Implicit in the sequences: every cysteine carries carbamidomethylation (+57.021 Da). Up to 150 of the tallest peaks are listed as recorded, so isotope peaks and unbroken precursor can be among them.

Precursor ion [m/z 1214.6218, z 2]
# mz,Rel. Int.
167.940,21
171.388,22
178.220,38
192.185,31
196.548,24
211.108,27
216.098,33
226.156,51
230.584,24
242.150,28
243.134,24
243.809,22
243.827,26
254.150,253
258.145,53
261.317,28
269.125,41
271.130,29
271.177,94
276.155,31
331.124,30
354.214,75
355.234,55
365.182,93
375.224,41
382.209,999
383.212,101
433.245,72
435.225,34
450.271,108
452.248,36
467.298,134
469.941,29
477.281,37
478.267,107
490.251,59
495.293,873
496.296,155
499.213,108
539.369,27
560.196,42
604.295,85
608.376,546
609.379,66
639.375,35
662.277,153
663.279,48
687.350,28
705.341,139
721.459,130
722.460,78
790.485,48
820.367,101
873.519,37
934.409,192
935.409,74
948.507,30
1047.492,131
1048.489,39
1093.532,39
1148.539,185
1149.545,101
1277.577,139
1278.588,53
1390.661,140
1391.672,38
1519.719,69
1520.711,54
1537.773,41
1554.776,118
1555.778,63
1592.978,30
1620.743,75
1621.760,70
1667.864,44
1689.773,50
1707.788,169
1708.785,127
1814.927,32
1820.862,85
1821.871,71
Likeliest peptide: [+26.0157]-LNQLLLSTEIETLNDTNDVEK, probability 85%
Modifications: an acetaldehyde adduct on the N-terminus | Monoisotopic mass: 2427.2381 Da | From protein: Fibronectin, type III domain protein (Fjoh_2054, A5FI78) | Protein positions: 244-264 | Species: Flavobacterium johnsoniae | Precursor neutral mass: 2427.229 Da
Ion assignments:
m/z 216.098: int. TN
m/z 226.156: a(2)
m/z 242.150: int. QL
m/z 243.134: int. EI
m/z 254.150: b(2)
m/z 258.145: y(2)-H2O
m/z 276.155: y(2)
m/z 331.124: int. NDT
m/z 354.214: a(3)
m/z 355.234: int. QLL
m/z 365.182: b(3)-NH3
m/z 375.224: y(3)
m/z 382.209: b(3)
m/z 383.212: b(3) isotope
m/z 467.298: a(4)
m/z 477.281: b(4)-H2O
m/z 478.267: b(4)-NH3
m/z 490.251: y(4)
m/z 495.293: b(4)
m/z 496.296: b(4) isotope
m/z 604.295: y(5)
m/z 608.376: b(5)
m/z 609.379: b(5) isotope
m/z 705.341: y(6)
m/z 721.459: b(6)
m/z 722.460: b(6) isotope
m/z 790.485: b(7)-H2O
m/z 820.367: y(7)
m/z 934.409: y(8)
m/z 935.409: y(8) isotope
m/z 1047.492: y(9)
m/z 1048.489: y(9) isotope
m/z 1148.539: y(10)
m/z 1149.545: y(10) isotope
m/z 1277.577: y(11)
m/z 1278.588: y(11) isotope
m/z 1390.661: y(12)
m/z 1391.672: y(12) isotope
m/z 1519.719: y(13)
m/z 1520.711: y(13) isotope
m/z 1620.743: y(14)
m/z 1689.773: y(15)-H2O
m/z 1707.788: y(15)
m/z 1708.785: y(15) isotope
m/z 1820.862: y(16)
m/z 1821.871: y(16) isotope

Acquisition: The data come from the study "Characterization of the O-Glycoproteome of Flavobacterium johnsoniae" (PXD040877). Species of origin: Flavobacterium johnsoniae UW101. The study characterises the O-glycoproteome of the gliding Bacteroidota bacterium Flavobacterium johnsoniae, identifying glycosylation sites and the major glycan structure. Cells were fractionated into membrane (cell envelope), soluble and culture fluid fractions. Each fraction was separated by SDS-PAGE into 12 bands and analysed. Experimental condition: strain: UW101; extract: SDS-PAGE gel bands, trypsin digest. The sample was digested using trypsin. For these measurements the instrument was Orbitrap Fusion Lumos.